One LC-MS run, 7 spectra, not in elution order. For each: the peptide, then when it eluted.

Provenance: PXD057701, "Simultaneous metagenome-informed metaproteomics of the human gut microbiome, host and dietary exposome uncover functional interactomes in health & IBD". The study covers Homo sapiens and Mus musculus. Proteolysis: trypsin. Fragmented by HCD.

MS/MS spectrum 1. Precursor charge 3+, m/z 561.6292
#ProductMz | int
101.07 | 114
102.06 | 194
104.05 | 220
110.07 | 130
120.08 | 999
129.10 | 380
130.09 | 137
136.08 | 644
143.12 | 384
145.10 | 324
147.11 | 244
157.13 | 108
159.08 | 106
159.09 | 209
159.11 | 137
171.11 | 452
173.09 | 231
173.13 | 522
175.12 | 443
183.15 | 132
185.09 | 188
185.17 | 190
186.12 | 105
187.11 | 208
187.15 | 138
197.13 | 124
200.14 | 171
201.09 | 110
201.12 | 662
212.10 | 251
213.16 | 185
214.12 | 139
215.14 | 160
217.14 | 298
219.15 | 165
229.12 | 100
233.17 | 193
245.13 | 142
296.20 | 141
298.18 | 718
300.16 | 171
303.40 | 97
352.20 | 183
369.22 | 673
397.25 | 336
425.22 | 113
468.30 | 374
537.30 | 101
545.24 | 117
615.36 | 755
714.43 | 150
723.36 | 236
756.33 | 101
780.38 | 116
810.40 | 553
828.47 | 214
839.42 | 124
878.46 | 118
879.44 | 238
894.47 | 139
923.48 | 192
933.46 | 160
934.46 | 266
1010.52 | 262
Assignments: y1 +R 175.12; y3 +PP 369.22; y4 +V 468.30; y5 +F 615.36; y6 +V 714.43; y7 +N 828.47; b2 +VA 171.11; b3 +E 300.16; b5 +MN 545.24; b7 +PN 756.33; y3-NH3 352.20; a2 143.12; NPNV internal 425.22; immonium E 102.06; immonium M 104.05; immonium F 120.08
Likeliest peptide: VAEMNPNVNVFVPPR [99%]
Eluted at 65.6 min

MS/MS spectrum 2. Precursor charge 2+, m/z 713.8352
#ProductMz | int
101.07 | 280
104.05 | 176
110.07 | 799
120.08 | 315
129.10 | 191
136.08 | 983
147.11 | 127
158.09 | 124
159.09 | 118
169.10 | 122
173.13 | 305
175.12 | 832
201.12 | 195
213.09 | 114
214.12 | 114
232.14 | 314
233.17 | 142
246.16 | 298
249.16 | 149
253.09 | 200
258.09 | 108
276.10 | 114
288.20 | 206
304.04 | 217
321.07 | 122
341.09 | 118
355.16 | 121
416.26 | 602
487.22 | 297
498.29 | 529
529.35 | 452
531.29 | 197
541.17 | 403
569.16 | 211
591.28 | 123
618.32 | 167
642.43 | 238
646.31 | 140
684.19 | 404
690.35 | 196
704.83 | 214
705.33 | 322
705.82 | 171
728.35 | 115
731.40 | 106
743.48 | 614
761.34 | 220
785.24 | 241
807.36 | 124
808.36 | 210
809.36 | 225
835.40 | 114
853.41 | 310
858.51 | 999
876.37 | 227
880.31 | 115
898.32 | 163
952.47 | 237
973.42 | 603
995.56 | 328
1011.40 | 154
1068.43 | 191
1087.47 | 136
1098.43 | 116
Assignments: y1 +R 175.12; y2 +A 246.16; y4 +GI 416.26; y5 +L 529.35; y6 +I 642.43; y7 +T 743.48; y8 +D 858.51; y9 +H 995.56; y9++ 498.29; b2 +C(pyrocam)C(cam) 304.04; b4 +QH 569.16; b5 +D 684.19; b6 +T 785.24; b7 +I 898.32; b8 +L 1011.40; b9 +G 1068.43; y1-NH3 158.09; b7-H2O 880.31; a4 541.17; p-H2O++ 704.83; p-NH3++ 705.33; HD internal 253.09; immonium Q 101.07; immonium H 110.07
Likeliest peptide: C(pyrocam)C(cam)QHDTILGIAR [90%]
Eluted at 57.7 min

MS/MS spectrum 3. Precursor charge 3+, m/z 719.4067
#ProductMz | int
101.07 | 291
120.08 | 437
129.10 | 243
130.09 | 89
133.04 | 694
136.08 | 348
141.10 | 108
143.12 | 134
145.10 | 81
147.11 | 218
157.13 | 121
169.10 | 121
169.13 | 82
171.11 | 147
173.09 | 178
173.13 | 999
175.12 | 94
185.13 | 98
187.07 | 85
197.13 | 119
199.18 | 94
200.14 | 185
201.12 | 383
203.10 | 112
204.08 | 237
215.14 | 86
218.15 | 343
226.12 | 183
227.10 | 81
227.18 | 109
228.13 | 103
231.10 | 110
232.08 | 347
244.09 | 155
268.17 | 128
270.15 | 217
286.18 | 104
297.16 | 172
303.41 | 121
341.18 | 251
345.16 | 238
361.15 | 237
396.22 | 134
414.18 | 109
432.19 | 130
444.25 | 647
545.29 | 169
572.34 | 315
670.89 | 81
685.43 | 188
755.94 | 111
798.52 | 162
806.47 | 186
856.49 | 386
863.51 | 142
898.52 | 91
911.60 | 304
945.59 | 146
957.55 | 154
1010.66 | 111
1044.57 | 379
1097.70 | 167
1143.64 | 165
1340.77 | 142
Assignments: y1 +K 147.11; y2 +A 218.15; y4 +PE 444.25; y5 +K 572.34; y6 +L 685.43; y7 +L 798.52; y8 +L 911.60; y9 +V 1010.66; y10 +S 1097.70; y12 +DQ 1340.77; y12++ 670.89; y14++ +AV 755.94; y15++ +T 806.47; y17++ +AL 898.52; b2 +SL 201.12; b3 +C(cam) 361.15; b4 +A 432.19; y1-H2O 129.10; y1-NH3 130.09; y2-H2O 200.14; b4-H2O 414.18; a2 173.13; ALT-H2O internal 268.17; ALT internal 286.18; LC(cam)A internal 345.16; immonium Q 101.07; immonium C(cam) 133.04
Likeliest peptide: SLC(cam)ALTAVDQSVLLLKPEAK [99%]
Eluted at 86.3 min

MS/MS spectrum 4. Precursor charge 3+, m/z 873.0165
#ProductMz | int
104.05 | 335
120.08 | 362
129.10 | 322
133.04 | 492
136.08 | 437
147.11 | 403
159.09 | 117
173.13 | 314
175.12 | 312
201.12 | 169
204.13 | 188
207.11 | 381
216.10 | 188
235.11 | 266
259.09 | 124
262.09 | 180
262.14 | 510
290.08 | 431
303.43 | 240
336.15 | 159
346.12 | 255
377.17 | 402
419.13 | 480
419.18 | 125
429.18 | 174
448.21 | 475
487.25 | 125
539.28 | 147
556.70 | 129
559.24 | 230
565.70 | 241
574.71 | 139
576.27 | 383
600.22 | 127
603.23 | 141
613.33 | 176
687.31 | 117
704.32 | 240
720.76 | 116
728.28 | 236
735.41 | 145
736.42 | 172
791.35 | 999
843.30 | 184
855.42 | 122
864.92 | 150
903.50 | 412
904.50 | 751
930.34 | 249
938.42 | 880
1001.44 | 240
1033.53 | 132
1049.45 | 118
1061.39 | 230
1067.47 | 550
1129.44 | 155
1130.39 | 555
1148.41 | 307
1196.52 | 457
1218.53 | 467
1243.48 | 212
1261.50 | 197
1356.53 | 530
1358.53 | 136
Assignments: y1 +K 147.11; y2 +D 262.14; y3 +D 377.17; y4 +A 448.21; y5 +Q 576.27; y6 +Q 704.32; y7 +S 791.35; y8 +F 938.42; y9 +E 1067.47; y10 +E 1196.52; y11 +C(cam) 1356.53; b5 600.22; b6 +Q 728.28; b7 +N(deam) 843.30; b8 +S 930.34; b9 +M 1061.39; b10 +S 1148.41; b10++ 574.71; b11 +I 1261.50; y1-H2O 129.10; y5-NH3 559.24; y9-H2O 1049.45; b10-H2O 1130.39; b10-H2O++ 565.70; b11-H2O 1243.48; SI-CO internal 173.13; SI internal 201.12; FS-CO internal 207.11; SQ internal 216.10; FS internal 235.11; EE internal 259.09; TC(cam) internal 262.09; C(cam)E internal 290.08; C(cam)EE internal 419.13; immonium M 104.05; immonium F 120.08; immonium C(cam) 133.04
Likeliest peptide: STC(cam)HNQN(deam)SMSIC(cam)EEFSQQADDK [98%]
Eluted at 49.8 min

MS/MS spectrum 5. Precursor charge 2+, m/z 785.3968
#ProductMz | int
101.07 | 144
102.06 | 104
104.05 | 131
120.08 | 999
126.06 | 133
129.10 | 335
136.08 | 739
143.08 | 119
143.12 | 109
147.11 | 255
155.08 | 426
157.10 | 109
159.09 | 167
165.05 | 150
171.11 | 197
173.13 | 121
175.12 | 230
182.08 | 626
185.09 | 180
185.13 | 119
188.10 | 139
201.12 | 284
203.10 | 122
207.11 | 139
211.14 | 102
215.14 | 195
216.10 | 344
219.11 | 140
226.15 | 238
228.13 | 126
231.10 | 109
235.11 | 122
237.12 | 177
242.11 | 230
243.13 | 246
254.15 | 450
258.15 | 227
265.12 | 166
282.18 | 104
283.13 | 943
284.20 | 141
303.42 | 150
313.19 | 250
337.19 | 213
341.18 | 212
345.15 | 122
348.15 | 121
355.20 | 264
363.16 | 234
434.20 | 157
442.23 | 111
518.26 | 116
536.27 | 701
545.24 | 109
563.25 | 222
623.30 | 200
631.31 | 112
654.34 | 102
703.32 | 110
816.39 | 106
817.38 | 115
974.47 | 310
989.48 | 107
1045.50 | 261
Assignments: y1 +Y 182.08; y2 +T 283.13; y5 +PGV 536.27; y6 +S 623.30; b2 +NT 216.10; b3 +F 363.16; b4 +A 434.20; b5 +E 563.25; y2-H2O 265.12; y5-H2O 518.26; b3-H2O 345.15; b5-H2O 545.24; b8-H2O 816.39; a2 188.10; GV-CO internal 129.10; GL-CO internal 143.12; PG internal 155.08; GV internal 157.10; GL internal 171.11; LS-CO internal 173.13; SP internal 185.09; LS internal 201.12; IT internal 215.14; FA internal 219.11; SPG internal 242.11; EI internal 243.13; PGV internal 254.15; GLS internal 258.15; SPGV internal 341.18; FAE internal 348.15; GLSP internal 355.20; immonium E 102.06; immonium F 120.08; immonium Y 136.08
Likeliest peptide: NTFAEITGLSPGVTY [99%]
Eluted at 84.8 min

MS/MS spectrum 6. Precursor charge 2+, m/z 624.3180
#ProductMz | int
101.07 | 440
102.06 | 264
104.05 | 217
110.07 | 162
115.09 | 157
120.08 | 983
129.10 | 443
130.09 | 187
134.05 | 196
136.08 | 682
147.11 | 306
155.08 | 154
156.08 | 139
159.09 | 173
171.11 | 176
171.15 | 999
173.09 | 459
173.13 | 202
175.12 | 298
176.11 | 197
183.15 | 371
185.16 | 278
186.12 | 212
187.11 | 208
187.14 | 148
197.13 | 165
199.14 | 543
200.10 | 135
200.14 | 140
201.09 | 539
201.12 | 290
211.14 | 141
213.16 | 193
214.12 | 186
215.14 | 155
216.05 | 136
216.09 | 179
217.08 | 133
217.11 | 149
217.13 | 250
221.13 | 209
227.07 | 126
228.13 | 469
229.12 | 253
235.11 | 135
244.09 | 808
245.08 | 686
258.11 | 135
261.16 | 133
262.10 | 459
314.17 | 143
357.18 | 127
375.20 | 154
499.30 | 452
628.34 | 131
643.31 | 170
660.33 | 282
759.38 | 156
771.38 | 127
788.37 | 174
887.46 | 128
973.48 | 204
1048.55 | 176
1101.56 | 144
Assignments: y1 +D 134.05; y2 +Q 262.10; b2 +VV 199.14; b6 660.33; b8 +LN 887.46; y2-H2O 244.09; y2-NH3 245.08; b6-NH3 643.31; a2 171.15; NFL internal 375.20; immonium Q 101.07; immonium E 102.06; immonium F 120.08
Likeliest peptide: VVEANFLNVQD [99%]
Eluted at 67.4 min

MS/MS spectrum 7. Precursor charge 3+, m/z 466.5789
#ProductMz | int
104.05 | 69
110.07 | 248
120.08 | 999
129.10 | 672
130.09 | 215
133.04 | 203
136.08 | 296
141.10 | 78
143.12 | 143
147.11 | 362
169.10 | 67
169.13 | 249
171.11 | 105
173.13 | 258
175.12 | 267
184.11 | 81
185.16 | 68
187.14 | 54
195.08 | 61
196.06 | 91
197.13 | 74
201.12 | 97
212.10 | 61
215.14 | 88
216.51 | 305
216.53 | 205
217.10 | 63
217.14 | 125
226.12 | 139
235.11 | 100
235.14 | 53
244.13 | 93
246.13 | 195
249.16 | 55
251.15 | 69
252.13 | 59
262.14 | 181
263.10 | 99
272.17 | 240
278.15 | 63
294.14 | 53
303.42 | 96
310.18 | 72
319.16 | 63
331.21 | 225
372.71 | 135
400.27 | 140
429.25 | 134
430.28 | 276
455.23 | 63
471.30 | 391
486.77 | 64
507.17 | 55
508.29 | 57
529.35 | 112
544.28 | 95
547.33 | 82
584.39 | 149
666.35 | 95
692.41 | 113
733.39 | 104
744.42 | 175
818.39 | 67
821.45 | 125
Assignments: y1 +R 175.12; y2 +P 272.17; y3 +K 400.27; y4 +A 471.30; y5 +I 584.39; y6 +C(cam) 744.42; y6++ 372.71; y7++ +I 429.25; y8++ +D 486.77; y9++ +D 544.28; b2 +NP 212.10; b2-NH3 195.08; b3-NH3 294.14; a2 184.11; immonium C(cam) 133.04
Likeliest peptide: NPVDDIC(cam)IAKPR [99%]
Eluted at 44.0 min